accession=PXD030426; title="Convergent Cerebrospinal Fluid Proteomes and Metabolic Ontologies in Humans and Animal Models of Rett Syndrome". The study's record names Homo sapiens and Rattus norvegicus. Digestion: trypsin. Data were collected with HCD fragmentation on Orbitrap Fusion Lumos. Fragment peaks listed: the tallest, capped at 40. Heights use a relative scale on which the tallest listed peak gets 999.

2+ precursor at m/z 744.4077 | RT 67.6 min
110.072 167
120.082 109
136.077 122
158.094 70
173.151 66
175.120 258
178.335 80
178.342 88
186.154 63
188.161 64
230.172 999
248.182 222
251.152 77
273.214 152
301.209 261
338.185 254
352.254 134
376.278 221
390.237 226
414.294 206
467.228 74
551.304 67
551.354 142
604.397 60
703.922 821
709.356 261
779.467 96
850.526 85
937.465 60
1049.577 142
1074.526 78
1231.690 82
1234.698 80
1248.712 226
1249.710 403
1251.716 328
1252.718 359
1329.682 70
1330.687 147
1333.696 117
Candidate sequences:
  [+229.1629]-AIHLDLEEYR, probability 99%
Formula: C64[13C]4H107N16[15N]O20 | Error: +1.7 ppm | Matched intensity: 45% | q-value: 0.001 | Protein's organism: Homo sapiens | Neutral mass: 1486.801 Da
Ions assigned:
110.072  immonium H
136.077  immonium Y
158.094  y1-NH3
175.120  y1
230.172  whole tag
273.214  a1
301.209  b1
338.185  y2
390.237  b5++
414.294  b2
467.228  y3
551.354  b3
709.356  y5
779.467  b5
937.465  y7
1074.526  y8